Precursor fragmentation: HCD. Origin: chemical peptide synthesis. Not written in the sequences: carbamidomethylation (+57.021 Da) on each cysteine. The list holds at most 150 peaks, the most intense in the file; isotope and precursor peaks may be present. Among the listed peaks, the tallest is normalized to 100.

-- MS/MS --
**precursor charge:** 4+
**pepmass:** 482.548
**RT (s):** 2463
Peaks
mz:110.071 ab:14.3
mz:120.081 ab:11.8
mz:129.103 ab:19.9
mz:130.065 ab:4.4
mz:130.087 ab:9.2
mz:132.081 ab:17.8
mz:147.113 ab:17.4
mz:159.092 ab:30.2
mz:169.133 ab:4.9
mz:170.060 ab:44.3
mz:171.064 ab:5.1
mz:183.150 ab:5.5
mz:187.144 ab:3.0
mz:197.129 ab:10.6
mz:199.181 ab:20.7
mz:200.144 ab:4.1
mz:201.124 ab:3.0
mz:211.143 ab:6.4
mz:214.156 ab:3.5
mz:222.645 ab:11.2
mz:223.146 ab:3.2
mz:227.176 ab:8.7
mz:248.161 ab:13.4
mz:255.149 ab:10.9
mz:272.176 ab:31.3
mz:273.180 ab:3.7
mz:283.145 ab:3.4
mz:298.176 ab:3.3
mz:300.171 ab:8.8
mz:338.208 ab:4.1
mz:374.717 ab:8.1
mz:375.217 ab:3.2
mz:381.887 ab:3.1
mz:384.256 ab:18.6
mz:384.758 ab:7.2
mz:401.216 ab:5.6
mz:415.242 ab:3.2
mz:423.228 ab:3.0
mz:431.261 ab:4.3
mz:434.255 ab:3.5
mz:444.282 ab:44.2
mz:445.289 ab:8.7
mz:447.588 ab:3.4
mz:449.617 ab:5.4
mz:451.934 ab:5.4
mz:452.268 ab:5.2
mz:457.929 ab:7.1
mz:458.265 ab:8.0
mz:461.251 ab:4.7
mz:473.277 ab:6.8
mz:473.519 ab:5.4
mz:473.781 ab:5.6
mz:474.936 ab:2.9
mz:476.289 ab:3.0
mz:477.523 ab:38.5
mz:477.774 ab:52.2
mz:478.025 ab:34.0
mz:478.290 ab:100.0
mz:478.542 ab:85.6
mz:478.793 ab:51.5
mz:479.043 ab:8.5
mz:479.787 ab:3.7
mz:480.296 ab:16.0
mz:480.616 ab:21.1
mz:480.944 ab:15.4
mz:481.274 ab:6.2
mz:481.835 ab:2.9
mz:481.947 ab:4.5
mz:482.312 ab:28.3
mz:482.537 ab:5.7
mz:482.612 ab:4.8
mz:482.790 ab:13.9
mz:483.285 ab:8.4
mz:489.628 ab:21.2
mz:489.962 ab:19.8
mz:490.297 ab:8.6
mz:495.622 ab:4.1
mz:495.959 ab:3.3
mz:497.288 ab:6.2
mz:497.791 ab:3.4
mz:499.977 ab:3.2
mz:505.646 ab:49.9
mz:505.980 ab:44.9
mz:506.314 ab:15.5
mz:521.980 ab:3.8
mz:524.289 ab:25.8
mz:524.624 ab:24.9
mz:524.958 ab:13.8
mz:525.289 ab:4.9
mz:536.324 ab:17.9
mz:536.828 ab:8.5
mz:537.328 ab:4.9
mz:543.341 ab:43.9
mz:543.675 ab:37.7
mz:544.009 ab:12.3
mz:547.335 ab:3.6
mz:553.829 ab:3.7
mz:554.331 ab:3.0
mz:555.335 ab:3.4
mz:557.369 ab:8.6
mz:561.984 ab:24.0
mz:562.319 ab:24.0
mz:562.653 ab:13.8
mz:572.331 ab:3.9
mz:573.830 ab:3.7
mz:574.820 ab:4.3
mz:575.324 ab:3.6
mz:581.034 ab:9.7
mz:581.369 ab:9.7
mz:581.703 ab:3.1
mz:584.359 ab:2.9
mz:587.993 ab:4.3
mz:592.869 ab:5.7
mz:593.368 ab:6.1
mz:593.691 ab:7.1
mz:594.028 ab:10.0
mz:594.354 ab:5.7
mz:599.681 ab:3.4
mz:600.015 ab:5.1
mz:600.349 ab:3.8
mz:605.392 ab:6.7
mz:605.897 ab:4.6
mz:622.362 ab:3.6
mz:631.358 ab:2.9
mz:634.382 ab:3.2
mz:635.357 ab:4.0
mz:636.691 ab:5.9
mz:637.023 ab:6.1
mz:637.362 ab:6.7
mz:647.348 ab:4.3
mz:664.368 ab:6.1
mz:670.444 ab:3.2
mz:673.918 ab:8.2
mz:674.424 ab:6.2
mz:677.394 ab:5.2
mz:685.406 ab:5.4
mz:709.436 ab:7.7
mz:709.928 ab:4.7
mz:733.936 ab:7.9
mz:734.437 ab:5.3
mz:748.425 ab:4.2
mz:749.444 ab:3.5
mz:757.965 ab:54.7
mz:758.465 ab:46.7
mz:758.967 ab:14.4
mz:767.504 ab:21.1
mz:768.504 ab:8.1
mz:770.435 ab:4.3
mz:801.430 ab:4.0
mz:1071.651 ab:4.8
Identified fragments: {"147.113": "y1", "248.161": "y2", "444.282": "y4", "222.645": "y4^2", "557.369": "y5", "767.504": "y7", "384.256": "y7^2", "605.392": "y10^2", "673.918": "y11^2", "449.617": "y11^3", "709.436": "y12^2", "757.965": "y13^2", "505.646": "y13^3", "543.341": "y14^3", "581.034": "y15^3", "300.171": "b2", "594.354": "b15^3", "129.103": "y1-H2O", "130.087": "y1-NH3", "749.444": "y13-NH3^2", "415.242": "b7-NH3^2", "572.331": "b9-NH3^2", "677.394": "b11-NH3^2", "733.936": "b12-NH3^2", "272.176": "a2", "478.290": "prec-NH3^4", "169.133": "PV-CO internal", "183.150": "LP-CO internal", "197.129": "PV internal", "199.181": "IL-CO internal", "201.124": "VT internal", "211.143": "LP internal", "227.176": "IL internal", "298.176": "PVT internal", "434.255": "PAHK internal", "748.425": "PAHKWK internal", "110.071": "immonium H", "159.092": "immonium W", "223.146": "y4^2+i", "273.180": "a2+i", "384.758": "y7^2+i", "445.289": "y4+i", "478.542": "prec-NH3^4+i", "478.793": "prec-NH3^4+2i", "479.043": "prec-NH3^4+3i", "505.980": "y13^3+i", "506.314": "y13^3+2i", "543.675": "y14^3+i", "544.009": "y14^3+2i", "581.369": "y15^3+i", "581.703": "y15^3+2i", "605.897": "y10^2+i", "674.424": "y11^2+i", "734.437": "b12-NH3^2+i", "758.465": "y13^2+i", "758.967": "y13^2+2i", "768.504": "y7+i"}
Assignment: WILPAHKWKPLLPVTK (99%)
Monoisotopic mass: 1926.1607 Da
Share of listed intensity explained: 55%
Observed mass: 1926.163 Da